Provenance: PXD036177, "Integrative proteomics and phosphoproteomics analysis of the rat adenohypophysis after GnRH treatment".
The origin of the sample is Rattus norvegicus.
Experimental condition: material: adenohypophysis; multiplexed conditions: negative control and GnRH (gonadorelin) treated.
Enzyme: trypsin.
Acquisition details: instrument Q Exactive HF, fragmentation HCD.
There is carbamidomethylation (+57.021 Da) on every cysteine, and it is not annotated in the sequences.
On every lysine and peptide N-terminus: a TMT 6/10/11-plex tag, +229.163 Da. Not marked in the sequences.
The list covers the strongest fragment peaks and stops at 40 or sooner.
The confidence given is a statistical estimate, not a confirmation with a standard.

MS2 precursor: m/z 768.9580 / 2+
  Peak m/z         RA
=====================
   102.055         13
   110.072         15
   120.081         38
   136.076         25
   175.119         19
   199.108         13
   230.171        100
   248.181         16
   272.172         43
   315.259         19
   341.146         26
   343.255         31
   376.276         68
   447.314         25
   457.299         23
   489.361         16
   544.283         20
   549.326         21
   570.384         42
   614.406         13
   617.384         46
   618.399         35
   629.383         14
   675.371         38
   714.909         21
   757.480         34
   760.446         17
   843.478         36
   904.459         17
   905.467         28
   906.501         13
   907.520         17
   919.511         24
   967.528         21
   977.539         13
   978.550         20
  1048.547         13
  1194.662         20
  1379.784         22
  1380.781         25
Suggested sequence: INISFDELK
Estimated probability: 0.99
Other candidates: none
Molecular formula: C65[13C]8H119N13[15N]2O20 | Calculated mass: 1535.8965 Da | Intensity explained: 45% | Backbone bonds with an ion: 6 of 8 | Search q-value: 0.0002 | Protein match: GDP-Man:Man(3)GlcNAc(2)-PP-Dol alpha-1,2-mannosyltransferase (Alg11, A6IW88) | Observed mass: 1535.901 Da | Order taken from the database: S4-D6
Peak assignments:
immonium E	102.055
immonium F	120.081
intact tag	230.171
a1	315.259
b1	343.255
y1	376.276
b2	457.299
y2	489.361
b3	570.384
y3	618.399
precursor-NH3^2	760.446
b6	919.511
y6	967.528
b7	1048.547
y8	1194.662